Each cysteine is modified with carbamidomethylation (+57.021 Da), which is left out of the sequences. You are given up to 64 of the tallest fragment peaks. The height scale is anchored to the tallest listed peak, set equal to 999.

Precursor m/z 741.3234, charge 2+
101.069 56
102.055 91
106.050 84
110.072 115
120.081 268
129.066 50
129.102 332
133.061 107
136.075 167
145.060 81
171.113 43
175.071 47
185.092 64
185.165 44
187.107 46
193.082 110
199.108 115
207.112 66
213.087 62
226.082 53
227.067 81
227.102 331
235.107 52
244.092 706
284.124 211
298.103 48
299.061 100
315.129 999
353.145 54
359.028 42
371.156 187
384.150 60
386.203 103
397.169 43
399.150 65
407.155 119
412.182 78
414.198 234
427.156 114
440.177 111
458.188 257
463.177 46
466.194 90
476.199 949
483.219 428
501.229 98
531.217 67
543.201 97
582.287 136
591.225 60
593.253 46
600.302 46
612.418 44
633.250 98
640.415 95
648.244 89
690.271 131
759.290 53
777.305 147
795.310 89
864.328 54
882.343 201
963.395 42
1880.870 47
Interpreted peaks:
  102.055 E immonium
  106.050 y_1
  120.081 F immonium
  145.060 int. GS
  171.113 int. AV
  175.071 y_2-H2O
  185.092 int. DP-CO
  187.107 int. VS
  193.082 y_2
  199.108 int. PE-CO
  207.112 int. SF-CO
  213.087 int. DP
  226.082 b_2-H2O
  227.067 b_2-NH3
  227.102 int. PE
  235.107 int. SF
  244.092 b_2
  284.124 int. PEG
  298.103 b_3-NH3
  315.129 b_3
  371.156 int. PEGS
  386.203 a_4
  397.169 b_4-NH3
  399.150 int. GDPE
  407.155 int. SFGD
  414.198 b_4
  458.188 y_5-H2O
  476.199 y_5
  483.219 b_5-H2O
  501.229 b_5
  582.287 b_6-H2O
  591.225 y_6
  600.302 b_6
  648.244 y_7
  777.305 y_8-H2O
  795.310 y_8
  864.328 y_9-H2O
  882.343 y_9
  963.395 y_10-H2O
Suggested sequence: DQAVSVSFGDPEGSS, 99%
PTMs: none | Formula: C61H92N16O27 | Calculated monoisotopic mass: 1480.6318 Da | Precursor mass error: +0.3 ppm | Explained intensity: 75% | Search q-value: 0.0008 | Residues the ladder does not order: D1-Q2, P11-G13

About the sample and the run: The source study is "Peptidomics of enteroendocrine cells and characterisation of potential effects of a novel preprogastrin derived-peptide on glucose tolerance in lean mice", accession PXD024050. Sample: Mus musculus. The samples were not digested with a protease. The mass spectrometer used for acquisition was Q Exactive.